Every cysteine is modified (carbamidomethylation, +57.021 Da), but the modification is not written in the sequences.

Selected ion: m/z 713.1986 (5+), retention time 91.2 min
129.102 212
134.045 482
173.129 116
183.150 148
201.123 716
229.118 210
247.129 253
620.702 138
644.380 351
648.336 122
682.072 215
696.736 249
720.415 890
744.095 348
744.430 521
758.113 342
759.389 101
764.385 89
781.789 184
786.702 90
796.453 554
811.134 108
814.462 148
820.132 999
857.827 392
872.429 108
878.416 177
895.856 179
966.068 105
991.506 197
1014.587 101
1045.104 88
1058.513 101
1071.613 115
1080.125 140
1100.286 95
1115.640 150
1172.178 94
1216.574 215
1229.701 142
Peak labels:
- 134.045: y1 +D
- 247.129: y2 +I
- 764.385: y7
- 878.416: y8 +N
- 991.506: y9 +L
- 229.118: b2 +DI
- 696.736: b18(3+)
- 1080.125: b19(2+) +A
- 720.415: b19(3+)
- 758.113: b20(3+) +L
- 796.453: b21(3+) +D
- 1229.701: b22(2+) +A
- 820.132: b22(3+)
- 857.827: b23(3+) +I
- 1071.613: b19-17(2+)
- 201.123: a2
Sequences that fit:
- DIPSHKAKSVRKKLEIEQALDAILNKNTSSID | 0.90
Mods: none; Molecular formula: C154H265N45O51; Monoisotopic mass: 3560.9526 Da; Precursor mass error: +1.1 ppm; Backbone bonds with an ion: 11 of 31; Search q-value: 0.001; Observed mass: 3560.957 Da; Residues whose order the peaks leave open: D1-I2, P3-Q18, K26-S30

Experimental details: The protease used was Asp-N. Instrument: Orbitrap Exploris 480, HCD.